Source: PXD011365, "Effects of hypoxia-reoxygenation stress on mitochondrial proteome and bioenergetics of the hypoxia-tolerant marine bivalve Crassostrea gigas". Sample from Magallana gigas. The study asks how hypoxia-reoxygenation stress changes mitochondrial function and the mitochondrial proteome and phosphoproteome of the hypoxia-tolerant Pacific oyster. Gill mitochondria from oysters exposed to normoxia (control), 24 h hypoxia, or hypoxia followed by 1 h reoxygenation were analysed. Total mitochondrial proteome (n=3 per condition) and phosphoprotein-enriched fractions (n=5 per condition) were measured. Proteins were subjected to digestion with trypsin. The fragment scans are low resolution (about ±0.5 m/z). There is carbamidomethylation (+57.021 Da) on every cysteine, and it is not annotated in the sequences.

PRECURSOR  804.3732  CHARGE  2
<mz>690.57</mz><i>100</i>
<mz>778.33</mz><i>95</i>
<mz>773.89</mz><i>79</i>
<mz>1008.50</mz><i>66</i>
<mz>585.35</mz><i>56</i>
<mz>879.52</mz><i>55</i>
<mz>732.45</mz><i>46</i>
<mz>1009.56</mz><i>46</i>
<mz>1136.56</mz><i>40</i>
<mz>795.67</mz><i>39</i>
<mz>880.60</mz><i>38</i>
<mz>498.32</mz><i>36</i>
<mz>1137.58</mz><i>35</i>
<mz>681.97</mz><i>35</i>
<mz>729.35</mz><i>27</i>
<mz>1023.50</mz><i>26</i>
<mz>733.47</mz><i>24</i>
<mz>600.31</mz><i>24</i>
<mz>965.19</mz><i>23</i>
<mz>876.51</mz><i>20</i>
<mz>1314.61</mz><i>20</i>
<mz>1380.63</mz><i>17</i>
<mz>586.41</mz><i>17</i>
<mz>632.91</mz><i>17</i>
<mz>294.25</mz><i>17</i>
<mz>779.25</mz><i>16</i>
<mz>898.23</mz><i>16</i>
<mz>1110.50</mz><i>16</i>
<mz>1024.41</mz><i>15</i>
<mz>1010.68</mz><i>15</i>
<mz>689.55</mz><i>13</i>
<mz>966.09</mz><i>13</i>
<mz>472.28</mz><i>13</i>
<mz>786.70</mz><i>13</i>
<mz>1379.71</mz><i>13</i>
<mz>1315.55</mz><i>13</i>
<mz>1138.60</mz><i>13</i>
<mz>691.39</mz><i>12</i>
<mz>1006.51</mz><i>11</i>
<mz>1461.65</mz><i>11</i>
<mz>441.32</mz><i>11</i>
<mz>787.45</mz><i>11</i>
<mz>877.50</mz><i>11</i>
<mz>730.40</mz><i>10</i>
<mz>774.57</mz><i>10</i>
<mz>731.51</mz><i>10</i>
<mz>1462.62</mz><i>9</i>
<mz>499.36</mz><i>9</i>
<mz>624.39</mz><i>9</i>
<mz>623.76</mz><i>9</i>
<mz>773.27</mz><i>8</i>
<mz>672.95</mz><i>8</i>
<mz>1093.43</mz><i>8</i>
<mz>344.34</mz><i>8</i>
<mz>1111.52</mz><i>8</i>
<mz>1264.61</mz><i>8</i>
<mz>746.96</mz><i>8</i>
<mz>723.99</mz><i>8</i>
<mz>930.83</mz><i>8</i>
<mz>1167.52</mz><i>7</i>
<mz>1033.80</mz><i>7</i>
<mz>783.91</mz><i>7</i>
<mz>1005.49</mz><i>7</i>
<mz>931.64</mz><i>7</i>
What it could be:
#1 DIDQQEFFSGFFK, confident
Modified residues: none; Chemical formula: C76H102N16O23; Calculated monoisotopic mass: 1606.7304 Da; Precursor error: +0.9 ppm; Explained intensity: 67%; Cleavages seen: 12 of 12; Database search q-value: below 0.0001; Species: Magallana gigas; Order not shown by the fragments: none
Fragment annotation: 294.25 [y2], 344.34 [b3], 441.32 [y3], 472.28 [b4], 498.32 [y4], 499.36 [y4 isotope], 585.35 [y5], 586.41 [y5 isotope], 600.31 [b5], 632.91 [y10++], 690.57 [y11++], 729.35 [b6], 730.40 [b6 isotope], 732.45 [y6], 733.47 [y6 isotope], 746.96 [y12++], 795.67 [parent-H2O++], 876.51 [b7], 877.50 [b7 isotope], 879.52 [y7], 880.60 [y7 isotope], 1005.49 [b8-H2O], 1006.51 [b8-NH3], 1008.50 [y8], 1009.56 [y8 isotope], 1023.50 [b8], 1024.41 [b8 isotope], 1093.43 [b9-NH3], 1110.50 [b9], 1111.52 [b9 isotope], 1136.56 [y9], 1137.58 [y9 isotope], 1167.52 [b10], 1264.61 [y10], 1314.61 [b11], 1315.55 [b11 isotope], 1379.71 [y11], 1461.65 [b12], 1462.62 [b12 isotope]